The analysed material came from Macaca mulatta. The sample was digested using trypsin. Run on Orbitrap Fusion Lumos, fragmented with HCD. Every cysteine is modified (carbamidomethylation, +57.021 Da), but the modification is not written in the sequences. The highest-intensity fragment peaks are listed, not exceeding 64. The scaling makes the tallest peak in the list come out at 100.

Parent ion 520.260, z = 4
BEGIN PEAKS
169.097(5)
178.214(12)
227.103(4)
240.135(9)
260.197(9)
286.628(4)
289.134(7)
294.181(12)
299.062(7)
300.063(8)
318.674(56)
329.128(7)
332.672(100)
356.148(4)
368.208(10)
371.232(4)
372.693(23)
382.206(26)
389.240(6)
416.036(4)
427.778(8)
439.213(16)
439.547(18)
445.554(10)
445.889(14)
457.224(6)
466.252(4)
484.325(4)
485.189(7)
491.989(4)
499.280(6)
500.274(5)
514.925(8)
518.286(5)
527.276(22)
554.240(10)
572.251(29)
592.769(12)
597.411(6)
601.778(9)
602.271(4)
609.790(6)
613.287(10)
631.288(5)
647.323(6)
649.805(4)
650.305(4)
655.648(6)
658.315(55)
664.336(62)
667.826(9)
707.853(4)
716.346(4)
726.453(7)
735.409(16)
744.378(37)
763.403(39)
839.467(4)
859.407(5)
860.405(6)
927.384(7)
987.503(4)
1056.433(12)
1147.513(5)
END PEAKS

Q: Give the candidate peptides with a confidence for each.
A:
1) RPCLHVPACKDPEEEKL (99%)

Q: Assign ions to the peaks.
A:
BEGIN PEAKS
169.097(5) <internal PA>
178.214(12) <n/a>
227.103(4) <internal PE>
240.135(9) <n/a>
260.197(9) <y2>
286.628(4) <n/a>
289.134(7) <internal CK>
294.181(12) <n/a>
299.062(7) <n/a>
300.063(8) <n/a>
318.674(56) <n/a>
329.128(7) <internal PAC>
332.672(100) <b5(2+)>
356.148(4) <internal PEE>
368.208(10) <n/a>
371.232(4) <y3-H2O>
372.693(23) <y6(2+)>
382.206(26) <b6(2+)>
389.240(6) <y3>
416.036(4) <n/a>
427.778(8) <n/a>
439.213(16) <y11(3+)>
439.547(18) <y11(3+) isotope>
445.554(10) <b11(3+)>
445.889(14) <b11(3+) isotope>
457.224(6) <internal PACK>
466.252(4) <b8(2+)>
484.325(4) <n/a>
485.189(7) <internal PEEE>
491.989(4) <n/a>
499.280(6) <a4>
500.274(5) <y4-H2O>
514.925(8) <n/a>
518.286(5) <y4>
527.276(22) <b4>
554.240(10) <n/a>
572.251(29) <internal PACKD>
592.769(12) <n/a>
597.411(6) <n/a>
601.778(9) <n/a>
602.271(4) <n/a>
609.790(6) <y10(2+)>
613.287(10) <internal PEEEK>
631.288(5) <n/a>
647.323(6) <y5>
649.805(4) <y11-NH3(2+)>
650.305(4) <y11-NH3(2+) isotope>
655.648(6) <n/a>
658.315(55) <y11(2+)>
664.336(62) <b5>
667.826(9) <b11(2+)>
707.853(4) <y12(2+)>
716.346(4) <b12(2+)>
726.453(7) <n/a>
735.409(16) <a6>
744.378(37) <y6>
763.403(39) <b6>
839.467(4) <n/a>
859.407(5) <y7>
860.405(6) <n/a>
927.384(7) <n/a>
987.503(4) <y8>
1056.433(12) <n/a>
1147.513(5) <n/a>
END PEAKS

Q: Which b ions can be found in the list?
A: b4, b5, b6, b8, b11 and b12.